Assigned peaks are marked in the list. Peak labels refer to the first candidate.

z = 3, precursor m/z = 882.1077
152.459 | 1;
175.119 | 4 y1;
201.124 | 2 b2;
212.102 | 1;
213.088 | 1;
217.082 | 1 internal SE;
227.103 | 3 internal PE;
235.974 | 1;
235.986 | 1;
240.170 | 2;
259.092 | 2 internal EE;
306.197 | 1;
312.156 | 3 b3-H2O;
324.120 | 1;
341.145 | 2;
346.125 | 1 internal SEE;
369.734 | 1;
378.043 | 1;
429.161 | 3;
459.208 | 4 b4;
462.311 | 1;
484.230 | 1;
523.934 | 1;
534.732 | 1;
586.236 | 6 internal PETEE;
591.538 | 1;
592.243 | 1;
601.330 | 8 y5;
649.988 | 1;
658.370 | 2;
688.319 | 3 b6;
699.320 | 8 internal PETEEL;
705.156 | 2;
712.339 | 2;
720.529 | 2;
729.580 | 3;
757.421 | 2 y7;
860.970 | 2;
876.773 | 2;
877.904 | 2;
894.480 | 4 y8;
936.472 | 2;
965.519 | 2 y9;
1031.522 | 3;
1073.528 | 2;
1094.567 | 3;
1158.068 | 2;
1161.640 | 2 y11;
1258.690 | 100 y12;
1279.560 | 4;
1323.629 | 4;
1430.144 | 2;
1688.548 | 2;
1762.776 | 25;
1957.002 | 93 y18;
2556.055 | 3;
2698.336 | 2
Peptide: ISEETQPETEELPPVAHGVPITDR [90%]
PTMs: none
Error: -0.6 ppm
Intensity explained: 73%
Bonds covered: 10 of 23
From protein: Protein IMPACT (Impact, O55091)
Species: Mus musculus
Precursor neutral mass: 2643.301 Da

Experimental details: Sample organism: Mus musculus. The digest was prepared with trypsin. Mass spectrometer used: Q Exactive HF. The software merged each recognised isotope cluster into one peak at charge 1.